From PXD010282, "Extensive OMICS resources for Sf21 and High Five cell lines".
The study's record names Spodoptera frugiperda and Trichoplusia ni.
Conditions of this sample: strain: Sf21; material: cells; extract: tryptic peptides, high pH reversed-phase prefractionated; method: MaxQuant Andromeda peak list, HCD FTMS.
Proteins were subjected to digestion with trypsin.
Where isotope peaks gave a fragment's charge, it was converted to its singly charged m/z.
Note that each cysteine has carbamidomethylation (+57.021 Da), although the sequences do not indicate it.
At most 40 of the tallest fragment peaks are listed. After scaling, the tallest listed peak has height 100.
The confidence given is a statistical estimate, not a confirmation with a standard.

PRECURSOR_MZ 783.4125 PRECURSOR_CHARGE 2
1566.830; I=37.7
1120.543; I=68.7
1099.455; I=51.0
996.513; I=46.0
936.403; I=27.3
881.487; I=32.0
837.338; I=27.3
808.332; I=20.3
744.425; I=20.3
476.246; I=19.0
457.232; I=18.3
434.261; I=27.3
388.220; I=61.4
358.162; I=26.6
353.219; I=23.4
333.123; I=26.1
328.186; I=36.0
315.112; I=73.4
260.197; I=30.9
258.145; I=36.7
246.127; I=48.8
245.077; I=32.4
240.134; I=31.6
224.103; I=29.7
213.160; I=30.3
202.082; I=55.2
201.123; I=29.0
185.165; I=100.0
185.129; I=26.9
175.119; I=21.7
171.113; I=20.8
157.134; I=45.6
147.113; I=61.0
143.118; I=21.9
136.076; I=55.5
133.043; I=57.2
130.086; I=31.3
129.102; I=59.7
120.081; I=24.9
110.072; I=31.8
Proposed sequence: VIDELN[+0.9840]HQINELK (firm)
Chemical formula: C68H112N18O24 | Monoisotopic mass: 1564.8097 Da | Mass error: +0.5 ppm | Share of listed intensity explained: 34% | Observed mass: 1564.810 Da
Assigned peaks: {"110.07": "Imm-H", "129.10": "y1-H2O", "130.09": "y1-NH3", "147.11": "y1", "185.17": "a2", "213.16": "b2", "260.20": "y2", "328.19": "b3", "358.16": "IDE internal", "457.23": "b4", "744.43": "y6", "881.49": "y7", "996.51": "y8"}